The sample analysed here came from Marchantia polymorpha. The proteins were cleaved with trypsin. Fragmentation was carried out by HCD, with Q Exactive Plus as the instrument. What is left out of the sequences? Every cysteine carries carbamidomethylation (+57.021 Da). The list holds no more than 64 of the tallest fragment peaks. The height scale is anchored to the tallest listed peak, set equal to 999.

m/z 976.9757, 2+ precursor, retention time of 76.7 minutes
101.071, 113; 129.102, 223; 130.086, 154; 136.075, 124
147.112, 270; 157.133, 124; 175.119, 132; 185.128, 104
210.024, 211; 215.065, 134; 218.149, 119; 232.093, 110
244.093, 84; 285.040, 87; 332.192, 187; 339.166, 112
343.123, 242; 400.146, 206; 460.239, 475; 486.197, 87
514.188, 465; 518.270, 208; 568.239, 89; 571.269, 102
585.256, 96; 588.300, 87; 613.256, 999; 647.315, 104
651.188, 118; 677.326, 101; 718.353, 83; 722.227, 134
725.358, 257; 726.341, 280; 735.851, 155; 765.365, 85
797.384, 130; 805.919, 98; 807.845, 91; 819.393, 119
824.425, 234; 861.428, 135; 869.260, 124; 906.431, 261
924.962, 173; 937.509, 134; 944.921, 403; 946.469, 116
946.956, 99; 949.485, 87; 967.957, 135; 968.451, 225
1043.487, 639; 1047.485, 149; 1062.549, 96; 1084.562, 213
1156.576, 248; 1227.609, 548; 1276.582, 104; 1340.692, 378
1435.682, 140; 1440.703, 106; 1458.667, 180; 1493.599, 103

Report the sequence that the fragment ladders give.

Taking the precursor at m/z 976.9757 with its charge of 2+, we get a neutral mass of 1951.937 Da.

y ions in order from the C-terminus, measured from water plus a proton (19.018):
y1 147.112: +128.094 = K
y2 218.149: +71.037 = A
y3 332.192: +114.043 = N
y4 518.270: +186.078 = W
y5 647.315: +129.045 = E
y6 718.353: +71.038 = A
y7 819.393: +101.040 = T
y8 906.431: +87.038 = S
y9 1043.487: +137.056 = H
y10 1156.576: +113.089 = L/I
y11 1227.609: +71.033 = A
y12 1340.692: +113.083 = L/I
Intact peptide (MH+) less the final y ion: 612.25 = a stretch that the mass alone does not identify

b fragments, read from the N-terminus, starting with one proton (1.007):
b? 215.065: +214.058 = a stretch that the mass alone does not identify
b? 343.123: +128.058 = Q
b? 400.146: +57.023 = G
b? 514.188: +114.042 = N
b? 613.256: +99.068 = V
b? 726.341: +113.085 = L/I
b? 797.384: +71.043 = A
b? 1435.682: +638.298 = a stretch that the mass alone does not identify

Result: {214.058}QGNVLALHSTAEWNAK, incomplete where a mass is shown. I and L are not distinguished.

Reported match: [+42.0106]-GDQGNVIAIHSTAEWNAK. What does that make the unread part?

Gap 214.058 -> [+42.0106]-GD (214.059)
Whole peptide: calculated 1951.939 Da, measured 1951.937.

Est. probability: 0.99
Identified fragments: 613.256 = b6+ | 1043.487 = y9+ | 1227.609 = y11+ | 514.188 = b5+ | 1340.692 = y12+ | 726.341 = b7+ | 147.112 = y1+ | 906.431 = y8+ | 1156.576 = y10+ | 343.123 = b3+ | 968.451 = p-NH3++ | 129.102 = y1-H2O+ | 518.270 = y4+ | 400.146 = b4+ | 332.192 = y3+ | 130.086 = y1-NH3+ | 1435.682 = b14+ | 967.957 = p-H2O++ | 861.428 = y16-NH3++ | 215.065 = b2+ | 797.384 = b8+ | 157.133 = IA-CO internal | 218.149 = y2+ | 819.393 = y7+ | 101.071 = imm Q | 647.315 = y5+ | 185.128 = IA internal | 805.919 = y15++ | 486.197 = a5+ | 244.093 = DQ internal | 718.353 = y6+